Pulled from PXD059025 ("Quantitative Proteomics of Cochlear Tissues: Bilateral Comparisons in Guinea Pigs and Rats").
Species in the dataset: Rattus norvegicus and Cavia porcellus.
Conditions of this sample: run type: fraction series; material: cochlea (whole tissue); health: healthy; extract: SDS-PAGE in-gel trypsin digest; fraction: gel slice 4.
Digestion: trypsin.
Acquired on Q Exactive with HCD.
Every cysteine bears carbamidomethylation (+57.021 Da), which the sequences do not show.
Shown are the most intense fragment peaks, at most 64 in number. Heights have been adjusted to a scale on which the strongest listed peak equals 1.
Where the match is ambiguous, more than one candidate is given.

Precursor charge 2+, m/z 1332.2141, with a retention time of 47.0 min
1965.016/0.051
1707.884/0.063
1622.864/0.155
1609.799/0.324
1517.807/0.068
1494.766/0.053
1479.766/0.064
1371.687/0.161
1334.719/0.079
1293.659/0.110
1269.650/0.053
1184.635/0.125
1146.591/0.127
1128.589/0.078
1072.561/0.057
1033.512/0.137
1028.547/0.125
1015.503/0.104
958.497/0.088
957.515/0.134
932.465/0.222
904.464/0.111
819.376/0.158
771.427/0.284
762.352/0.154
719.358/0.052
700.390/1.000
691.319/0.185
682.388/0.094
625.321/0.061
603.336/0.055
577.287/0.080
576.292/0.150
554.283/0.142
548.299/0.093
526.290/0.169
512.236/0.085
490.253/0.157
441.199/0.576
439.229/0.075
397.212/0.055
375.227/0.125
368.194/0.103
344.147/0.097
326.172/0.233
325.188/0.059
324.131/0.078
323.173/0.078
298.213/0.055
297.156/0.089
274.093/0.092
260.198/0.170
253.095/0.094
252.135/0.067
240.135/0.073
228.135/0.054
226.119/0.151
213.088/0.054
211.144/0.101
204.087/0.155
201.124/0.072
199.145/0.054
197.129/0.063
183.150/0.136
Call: GPAAAAHDAGITIFSVGVAWAPLDDLK
Estimated probability: 0.90
Calculated mass: 2662.3755 Da; Precursor mass error: +14.3 ppm; Bonds covered: 21 of 26; Neutral mass: 2662.414 Da; Order not fixed by the main ion series: G1-A3, S15-V16, G17-V18, L26-K27
Explained peaks: 183.15 -> PL-CO internal, 211.14 -> PL internal, 226.12 -> b_3+, 228.14 -> GVA internal, 240.14 -> PAA internal, 253.10 -> HD internal, 260.20 -> y_2+, 297.16 -> b_4+, 324.13 -> AHD internal, 326.17 -> PLD internal, 344.15 -> LDD internal, 368.19 -> b_5+, 375.23 -> y_3+, 397.21 -> APLD internal, 439.23 -> b_6+, 441.20 -> PLDD internal, 490.25 -> y_4+, 548.30 -> a_7+, 554.28 -> PLDDL internal, 576.29 -> b_7+, 603.34 -> y_5+, 691.32 -> b_8+, 700.39 -> y_6+, 762.35 -> b_9+, 771.43 -> y_7+, 819.38 -> b_10+, 904.46 -> a_11+, 932.47 -> b_11+, 957.52 -> y_8+, 1015.50 -> b_12-H2O+, 1028.55 -> y_9+, 1033.51 -> b_12+, 1128.59 -> b_13-H2O+, 1146.59 -> b_13+, 1184.64 -> y_11+, 1293.66 -> b_14+, 1479.77 -> b_16+, 1517.81 -> y_14+